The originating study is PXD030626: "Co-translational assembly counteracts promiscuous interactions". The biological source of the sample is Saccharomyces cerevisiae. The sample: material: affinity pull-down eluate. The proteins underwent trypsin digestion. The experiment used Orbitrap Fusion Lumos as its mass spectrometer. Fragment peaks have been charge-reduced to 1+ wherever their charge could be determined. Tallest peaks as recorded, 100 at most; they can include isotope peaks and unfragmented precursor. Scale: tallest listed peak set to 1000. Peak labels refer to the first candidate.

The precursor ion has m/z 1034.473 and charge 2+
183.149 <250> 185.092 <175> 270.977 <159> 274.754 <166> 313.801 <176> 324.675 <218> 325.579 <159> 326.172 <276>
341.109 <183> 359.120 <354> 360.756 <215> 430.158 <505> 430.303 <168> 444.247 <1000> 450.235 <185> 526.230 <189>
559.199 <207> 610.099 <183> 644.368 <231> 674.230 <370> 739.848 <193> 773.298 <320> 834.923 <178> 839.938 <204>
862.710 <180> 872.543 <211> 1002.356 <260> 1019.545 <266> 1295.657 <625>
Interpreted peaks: 444.247 is y4, 644.368 is y6 +SL, 1019.545 is y9 +FLD, 1295.657 is y11 +FE, 359.120 is b3 +[Formyl]-NSE, 430.158 is b4 +A, 559.199 is b5 +E, 674.230 is b6 +D, 773.298 is b7 +V, 341.109 is b3-H2O
Candidate sequences: {"[Formyl]-NSEAEDVFEFLDSLPEAK": "about even, 40%"}